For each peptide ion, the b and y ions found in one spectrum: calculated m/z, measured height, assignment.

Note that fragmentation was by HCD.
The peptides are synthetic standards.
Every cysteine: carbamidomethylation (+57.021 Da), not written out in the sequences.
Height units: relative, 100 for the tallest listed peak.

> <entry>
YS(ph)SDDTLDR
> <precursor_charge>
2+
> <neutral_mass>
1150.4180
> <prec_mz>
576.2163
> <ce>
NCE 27
175.12;33.0% (y1)
290.15;22.0% (y2)
331.07;36.0% (b2)
403.23;28.0% (y3)
504.28;60.0% (y4)
619.30;58.0% (y5)
648.15;2.0% (b5)
734.33;64.0% (y6)
821.36;100.0% (y7)
988.36;40.0% (y8)

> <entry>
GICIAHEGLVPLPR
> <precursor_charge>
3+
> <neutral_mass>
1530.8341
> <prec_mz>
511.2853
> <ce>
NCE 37
171.11;6.0% (b2)
175.12;7.0% (y1)
241.66;12.0% (y4^2+)
272.17;25.0% (y2)
331.14;6.0% (b3)
385.26;7.0% (y3)
482.31;100.0% (y4)
509.30;12.0% (y9^2+)
544.81;4.0% (y10^2+)
581.38;10.0% (y5)
601.36;1.0% (y11^2+)
652.32;3.0% (b6)
681.37;7.0% (y12^2+)
694.46;3.0% (y6)
751.48;28.0% (y7)
781.37;13.0% (b7)
838.39;15.0% (b8)
880.53;25.0% (y8)
951.47;11.0% (b9)
1017.58;9.0% (y9)
1088.62;10.0% (y10)

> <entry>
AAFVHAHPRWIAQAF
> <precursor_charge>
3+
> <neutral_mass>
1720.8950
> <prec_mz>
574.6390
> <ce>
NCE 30
143.08;8.0% (b2)
166.09;100.0% (y1)
237.12;31.0% (y2)
290.15;13.0% (b3)
389.22;4.0% (b4)
494.27;5.0% (b9^2+)
494.77;4.0% (y8^2+)
526.28;11.0% (b5)
549.30;8.0% (y5)
587.31;12.0% (b10^2+)
597.31;14.0% (b6)
598.82;6.0% (y10^2+)
643.85;22.0% (b11^2+)
667.35;6.0% (y11^2+)
679.37;52.0% (b12^2+)
716.88;2.0% (y12^2+)
734.37;13.0% (b7)
735.38;8.0% (y6)
743.40;83.0% (b13^2+)
778.92;33.0% (b14^2+)
790.42;8.0% (y13^2+)
825.94;2.0% (y14^2+)
988.54;5.0% (y8)
1357.73;2.0% (b12)

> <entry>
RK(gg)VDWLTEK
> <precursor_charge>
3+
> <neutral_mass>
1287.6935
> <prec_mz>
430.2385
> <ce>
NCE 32
147.11;42.0% (y1)
200.13;3.0% (b2^2+)
245.65;3.0% (y4^2+)
249.66;2.0% (b3^2+)
276.16;26.0% (y2)
307.17;3.0% (b4^2+)
338.69;2.0% (y5^2+)
377.20;100.0% (y3)
399.25;8.0% (b2)
400.21;7.0% (b5^2+)
456.76;1.0% (b6^2+)
490.29;68.0% (y4)
498.31;11.0% (b3)
613.34;53.0% (b4)
676.37;28.0% (y5)
791.39;14.0% (y6)
799.42;16.0% (b5)
912.51;2.0% (b6)

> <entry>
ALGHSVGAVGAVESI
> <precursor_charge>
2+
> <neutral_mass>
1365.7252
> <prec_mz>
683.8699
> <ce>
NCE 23
132.10;18.0% (y1)
185.13;2.0% (b2)
219.13;85.0% (y2)
348.18;51.0% (y3)
379.21;3.0% (b4)
425.23;12.0% (b10^2+)
447.24;23.0% (y4)
460.75;73.0% (b11^2+)
466.24;4.0% (b5)
510.29;72.0% (b12^2+)
518.28;5.0% (y5)
565.31;15.0% (b6)
574.81;100.0% (b13^2+)
575.30;64.0% (y6)
591.81;3.0% (y13^2+)
618.32;63.0% (b14^2+)
622.33;5.0% (b7)
674.37;14.0% (y7)
693.37;27.0% (b8)
745.41;2.0% (y8)
792.44;60.0% (b9)
802.43;5.0% (y9)
849.46;14.0% (b10)
920.49;76.0% (b11)
1019.56;73.0% (b12)
1148.61;47.0% (b13)
1182.61;2.0% (y13)
1235.64;3.0% (b14)

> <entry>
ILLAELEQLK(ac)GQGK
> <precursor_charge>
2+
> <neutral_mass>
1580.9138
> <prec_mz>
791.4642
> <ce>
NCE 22
147.11;10.0% (y1)
204.13;50.0% (y2)
227.18;40.0% (b2)
332.19;11.0% (y3)
340.26;26.0% (b3)
389.21;100.0% (y4)
411.30;17.0% (b4)
521.80;1.0% (y9^2+)
540.34;31.0% (b5)
559.32;41.0% (y5)
586.32;2.0% (y10^2+)
621.84;7.0% (y11^2+)
653.42;25.0% (b6)
672.40;25.0% (y6)
678.38;43.0% (y12^2+)
734.92;6.0% (y13^2+)
782.47;53.0% (b7)
800.46;31.0% (y7)
910.52;20.0% (b8)
929.51;48.0% (y8)
1023.61;25.0% (b9)
1042.59;34.0% (y9)
1171.63;30.0% (y10)
1193.71;44.0% (b10)
1242.67;30.0% (y11)
1250.74;7.0% (b11)
1355.75;19.0% (y12)
1378.79;20.0% (b12)
1435.82;5.0% (b13)

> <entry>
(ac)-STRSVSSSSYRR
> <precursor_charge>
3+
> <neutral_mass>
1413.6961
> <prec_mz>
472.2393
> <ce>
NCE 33
166.11;3.0% (y2^2+)
175.12;57.0% (y1)
247.65;8.0% (y3^2+)
291.16;7.0% (y4^2+)
330.67;6.0% (b6^2+)
331.22;2.0% (y2)
334.68;9.0% (y5^2+)
378.19;12.0% (y6^2+)
387.20;15.0% (b3)
421.71;24.0% (y7^2+)
471.24;28.0% (y8^2+)
474.23;30.0% (b4)
494.28;4.0% (y3)
514.76;100.0% (y9^2+)
573.30;30.0% (b5)
581.32;5.0% (y4)
620.80;23.0% (b11^2+)
643.33;7.0% (y11^2+)
660.33;20.0% (b6)
747.36;13.0% (b7)
755.38;2.0% (y6)
834.40;4.0% (b8)
842.41;3.0% (y7)
921.43;4.0% (b9)
1084.49;2.0% (b10)

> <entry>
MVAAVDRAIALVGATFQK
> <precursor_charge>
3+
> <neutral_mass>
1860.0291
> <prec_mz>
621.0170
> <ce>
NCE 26
147.11;2.0% (y1)
231.12;23.0% (b2)
275.17;1.0% (y2)
302.15;7.0% (b3)
373.19;2.0% (b4)
375.71;4.0% (y7^2+)
407.72;4.0% (b8^2+)
422.24;2.0% (y3)
432.25;1.0% (y8^2+)
464.26;4.0% (b9^2+)
499.78;12.0% (b10^2+)
523.29;3.0% (y4)
556.32;5.0% (b11^2+)
594.32;5.0% (y5)
605.85;2.0% (b12^2+)
637.88;2.0% (y12^2+)
651.35;42.0% (y6)
695.40;5.0% (y13^2+)
744.93;11.0% (y14^2+)
750.41;16.0% (y7)
780.45;17.0% (y15^2+)
814.42;7.0% (b8)
815.97;100.0% (y16^2+)
863.50;5.0% (y8)
865.50;12.0% (y17^2+)
927.51;5.0% (b9)
934.54;7.0% (y9)
998.55;15.0% (b10)
1111.63;10.0% (b11)